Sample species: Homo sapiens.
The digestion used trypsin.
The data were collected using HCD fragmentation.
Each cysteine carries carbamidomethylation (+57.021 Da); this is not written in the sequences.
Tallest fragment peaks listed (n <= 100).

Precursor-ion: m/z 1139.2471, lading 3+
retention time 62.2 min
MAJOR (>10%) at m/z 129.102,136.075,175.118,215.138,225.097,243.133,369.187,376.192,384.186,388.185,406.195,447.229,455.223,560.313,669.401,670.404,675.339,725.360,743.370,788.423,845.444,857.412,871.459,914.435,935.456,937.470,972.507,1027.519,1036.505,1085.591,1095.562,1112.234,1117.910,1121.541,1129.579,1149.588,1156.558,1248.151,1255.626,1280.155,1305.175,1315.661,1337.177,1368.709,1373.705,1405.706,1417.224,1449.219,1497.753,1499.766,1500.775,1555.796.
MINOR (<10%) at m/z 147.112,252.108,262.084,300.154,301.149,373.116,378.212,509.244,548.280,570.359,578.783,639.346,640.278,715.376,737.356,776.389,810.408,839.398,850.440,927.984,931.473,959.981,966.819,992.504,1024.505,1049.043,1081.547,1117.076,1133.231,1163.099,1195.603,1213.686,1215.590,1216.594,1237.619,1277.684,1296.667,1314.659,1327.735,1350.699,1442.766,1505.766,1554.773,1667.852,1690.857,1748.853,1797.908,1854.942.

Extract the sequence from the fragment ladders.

The precursor's neutral mass is 3414.719 Da, given m/z 1139.2471 and charge 3+.

The y series is read from the C-terminus and starts from water plus a proton (19.018):
y1 175.118: +156.100 = R
y3 376.192: +201.074 = a gap that could be N + S
y4 447.229: +71.037 = A
y5 560.313: +113.084 = L/I
y6 675.339: +115.026 = D
y7 788.423: +113.084 = L/I
y8 935.456: +147.033 = M(+15.99)
y9 1036.505: +101.049 = T
y10 1149.588: +113.083 = L/I
y11 1277.684: +128.096 = K
y13 1505.766: +228.082 = a gap that could be M + P, or N + N
y15 1748.853: +243.087 = a gap that could be D + Q, or E + N, or G + W
Remainder from the last y ion to MH+: 1666.87 = an unassigned stretch

b series, N-terminal residue first, counted from a proton (1.007):
b2 243.133: +242.126 = a gap that could be E + L/I, or K + N
b3 406.195: +163.062 = Y
b(n) 743.370: +337.175 = an unassigned stretch
b(n) 857.412: +114.042 = N
b(n) 914.435: +57.023 = G
b(n) 1027.519: +113.084 = L/I
b(n) 1156.558: +129.039 = E
b(n) 1255.626: +99.068 = V
b(n) 1368.709: +113.083 = L/I
b(n) 1497.753: +129.044 = E
b(n) 1554.773: +57.020 = G
b(n) 1667.852: +113.079 = L/I

What the steps support is [242.126 Da]Y[337.175 Da]NGLEVLEGL[243.087 Da][228.082 Da]KLTM(ox)LDLA[201.074 Da]R; they leave the rest open. Leu and Ile weigh the same, so both are written L.

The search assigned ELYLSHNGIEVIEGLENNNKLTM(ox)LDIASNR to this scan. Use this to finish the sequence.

- EL: calculated 242.127, observed 242.126
- LSH: calculated 337.175, observed 337.175
- EN: calculated 243.086, observed 243.087
- NN: calculated 228.086, observed 228.082
- SN: calculated 201.075, observed 201.074
Whole peptide: calculated 3414.709 Da, measured 3414.719.

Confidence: confident, 99%
Peak annotations: immonium Y = 136.075 | y1 = 175.118 | a2 = 215.138 | int SH = 225.097 | b2 = 243.133 | int HN = 252.108 | int GIE = 300.154 | y3 = 376.192 | b3-H2O = 388.185 | b3 = 406.195 | y4 = 447.229 | y5 = 560.313 | b10^2 = 578.783 | y11^2 = 639.346 | y6 = 675.339 | a6 = 715.376 | b6-H2O = 725.360 | b6 = 743.370 | y7 = 788.423 | y14^2 = 810.408 | b7-H2O = 839.398 | b7 = 857.412 | y8-CH4SO = 871.459 | b8 = 914.435 | y17-CH4SO^2 = 927.984 | y16^2 = 931.473 | y8 = 935.456 | y17^2 = 959.981 | y9-CH4SO = 972.507 | y18-CH4SO^2 = 992.504 | y18^2 = 1024.505 | b9 = 1027.519 | y9 = 1036.505 | y10-CH4SO = 1085.591 | p-CH4SO^3 = 1117.910 | p-H2O^3 = 1133.231 | y10 = 1149.588 | b10 = 1156.558 | y11-CH4SO = 1213.686 | b11-H2O = 1237.619 | y23-CH4SO^2 = 1248.151 | b11 = 1255.626 | y11 = 1277.684 | y23^2 = 1280.155 | y24-CH4SO^2 = 1305.175 | y12-CH4SO = 1327.735 | y24^2 = 1337.177 | b12-H2O = 1350.699 | b12 = 1368.709 | y12-H2O = 1373.705 | y25^2 = 1405.706 | y26-CH4SO^2 = 1417.224 | y26^2 = 1449.219 | b13 = 1497.753 | y13 = 1505.766 | b14 = 1554.773 | b15 = 1667.852 | y15 = 1748.853